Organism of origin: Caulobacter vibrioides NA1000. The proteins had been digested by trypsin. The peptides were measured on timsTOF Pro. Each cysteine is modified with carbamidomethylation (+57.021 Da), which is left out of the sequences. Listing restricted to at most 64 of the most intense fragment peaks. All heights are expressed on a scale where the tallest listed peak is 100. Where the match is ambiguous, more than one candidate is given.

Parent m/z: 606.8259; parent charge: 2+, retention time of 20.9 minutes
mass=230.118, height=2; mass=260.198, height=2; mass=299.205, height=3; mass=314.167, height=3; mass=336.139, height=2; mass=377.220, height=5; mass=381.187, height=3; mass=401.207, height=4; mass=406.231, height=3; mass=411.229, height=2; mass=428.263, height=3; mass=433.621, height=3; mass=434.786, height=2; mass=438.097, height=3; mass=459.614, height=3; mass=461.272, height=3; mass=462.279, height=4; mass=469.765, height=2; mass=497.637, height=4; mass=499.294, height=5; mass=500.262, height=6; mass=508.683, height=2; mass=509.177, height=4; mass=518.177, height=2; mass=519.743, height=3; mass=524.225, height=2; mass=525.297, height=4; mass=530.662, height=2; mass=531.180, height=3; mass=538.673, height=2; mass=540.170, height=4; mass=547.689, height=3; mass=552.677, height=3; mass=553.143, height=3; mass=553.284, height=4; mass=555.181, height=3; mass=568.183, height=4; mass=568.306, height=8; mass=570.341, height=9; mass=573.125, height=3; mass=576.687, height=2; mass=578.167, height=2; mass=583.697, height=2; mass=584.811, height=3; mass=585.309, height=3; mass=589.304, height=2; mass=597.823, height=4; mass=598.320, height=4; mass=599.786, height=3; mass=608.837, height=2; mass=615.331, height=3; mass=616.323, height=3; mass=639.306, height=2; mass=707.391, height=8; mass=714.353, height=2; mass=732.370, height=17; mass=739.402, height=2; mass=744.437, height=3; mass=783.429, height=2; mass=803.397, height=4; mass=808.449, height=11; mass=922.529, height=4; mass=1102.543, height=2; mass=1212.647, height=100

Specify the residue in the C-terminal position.
Residue: arginine (R).

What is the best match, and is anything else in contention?
YGALTHAAPGVR
Reliability: 0.99
Also possible: -

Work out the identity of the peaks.
y4-NH3 (411.23), y4 (428.26), y9^2+ (461.27), y5 (499.29), y11^2+ (525.30), y6 (570.34), precursor-H2O^2+ (597.82), precursor-NH3^2+ (598.32), y7 (707.39), b7 (714.35), y8 (808.45), precursor (1212.65)

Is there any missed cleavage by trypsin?
No missed sites.

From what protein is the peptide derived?
5-methyltetrahydropteroyltriglutamate--homocysteine methyltransferase (metE, Q9AAW1), residues 244 to 255.

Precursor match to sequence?
Calculation gives m/z 606.8278, hence an error of -3.2 ppm.